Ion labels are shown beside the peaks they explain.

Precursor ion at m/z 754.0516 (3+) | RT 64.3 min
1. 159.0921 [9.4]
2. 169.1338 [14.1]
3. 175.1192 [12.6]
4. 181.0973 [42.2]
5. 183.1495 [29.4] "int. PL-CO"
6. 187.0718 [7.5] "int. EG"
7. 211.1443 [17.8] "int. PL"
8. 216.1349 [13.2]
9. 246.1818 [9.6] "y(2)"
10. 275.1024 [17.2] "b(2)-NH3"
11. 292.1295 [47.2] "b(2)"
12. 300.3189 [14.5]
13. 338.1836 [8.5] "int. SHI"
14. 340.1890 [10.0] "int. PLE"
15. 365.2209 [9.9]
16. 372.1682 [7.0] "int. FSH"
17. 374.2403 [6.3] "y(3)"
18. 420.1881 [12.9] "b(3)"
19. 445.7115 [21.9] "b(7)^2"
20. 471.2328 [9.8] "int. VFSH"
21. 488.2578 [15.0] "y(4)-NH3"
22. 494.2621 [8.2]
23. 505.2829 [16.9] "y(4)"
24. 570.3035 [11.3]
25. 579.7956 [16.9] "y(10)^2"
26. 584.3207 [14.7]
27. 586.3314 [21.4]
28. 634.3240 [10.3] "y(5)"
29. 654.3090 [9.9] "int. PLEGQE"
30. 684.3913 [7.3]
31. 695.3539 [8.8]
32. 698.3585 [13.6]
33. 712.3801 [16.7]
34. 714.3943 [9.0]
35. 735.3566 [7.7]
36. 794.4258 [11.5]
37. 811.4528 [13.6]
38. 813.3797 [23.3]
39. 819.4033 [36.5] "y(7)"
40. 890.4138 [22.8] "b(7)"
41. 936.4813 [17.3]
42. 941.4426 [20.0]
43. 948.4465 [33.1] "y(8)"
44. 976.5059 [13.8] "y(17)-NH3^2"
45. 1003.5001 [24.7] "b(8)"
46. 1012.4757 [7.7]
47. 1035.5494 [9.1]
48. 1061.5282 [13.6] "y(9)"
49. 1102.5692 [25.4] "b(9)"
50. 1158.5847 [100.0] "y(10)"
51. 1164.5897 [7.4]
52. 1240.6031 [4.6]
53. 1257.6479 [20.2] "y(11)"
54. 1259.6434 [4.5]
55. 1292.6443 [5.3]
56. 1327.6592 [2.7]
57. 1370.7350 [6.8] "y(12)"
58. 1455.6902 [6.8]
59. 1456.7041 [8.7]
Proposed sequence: YQQVFSHIVPLEGQEMQVK (99%)
Molecular formula: C102H158N26O30S; Theoretical neutral mass: 2259.1358 Da; Precursor mass error: -1.2 ppm; Intensity explained: 60%; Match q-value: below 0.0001; Neutral mass: 2259.133 Da

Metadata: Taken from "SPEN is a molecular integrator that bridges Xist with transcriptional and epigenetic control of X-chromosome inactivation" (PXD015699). The biological source of the sample is Mus musculus. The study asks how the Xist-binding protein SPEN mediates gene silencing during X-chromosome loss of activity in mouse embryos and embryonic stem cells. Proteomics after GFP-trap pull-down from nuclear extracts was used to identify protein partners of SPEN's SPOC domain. Nuclear extracts from 50 million cells, sonication and Benzonase digestion, overnight GFP-trap magnetic agarose immunoprecipitation, five washes. Sample details: material: nuclear extract; extract: GFP-trap immunoprecipitate. The peptides come from proteins digested with trypsin. Instrument and fragmentation method: Q Exactive HF-X, HCD.